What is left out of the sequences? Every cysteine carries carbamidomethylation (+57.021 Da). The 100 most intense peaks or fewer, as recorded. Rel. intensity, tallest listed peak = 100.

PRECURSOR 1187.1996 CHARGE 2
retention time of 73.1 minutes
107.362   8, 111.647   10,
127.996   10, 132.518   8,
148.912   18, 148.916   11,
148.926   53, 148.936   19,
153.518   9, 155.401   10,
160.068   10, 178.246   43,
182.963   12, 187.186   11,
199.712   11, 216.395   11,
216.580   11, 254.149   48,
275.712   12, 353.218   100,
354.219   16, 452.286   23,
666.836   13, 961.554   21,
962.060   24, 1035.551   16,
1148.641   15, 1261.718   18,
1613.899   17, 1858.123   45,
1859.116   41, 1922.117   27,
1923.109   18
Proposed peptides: {"(+26.02)-GGIVVPVIHTLLLTVLAM(+15.99)SIER": "35%", "other": "65%"}
Identified fragments: 254.149 b3; 353.218 b4; 354.219 b4 13C; 452.286 b5; 961.554 y17^2; 962.060 y17^2 13C; 1035.551 y9; 1148.641 y10; 1261.718 y11; 1858.123 y17-CH4SO; 1859.116 y17-CH4SO 13C; 1922.117 y17; 1923.109 y17 13C

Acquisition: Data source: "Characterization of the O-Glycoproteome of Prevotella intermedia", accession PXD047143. Sample species: Prevotella intermedia ATCC 25611 = DSM 20706. Cells lysed and fractionated; SDS-PAGE into 12 gel segments, in-gel trypsin digestion; Dionex UHPLC with Orbitrap Fusion Lumos, FAIMS, HCD/CID/ETD/EThcD. Sample details: strain: ATCC 25611. Digestion of the proteins employed trypsin. Spectrometer: Orbitrap Fusion Lumos.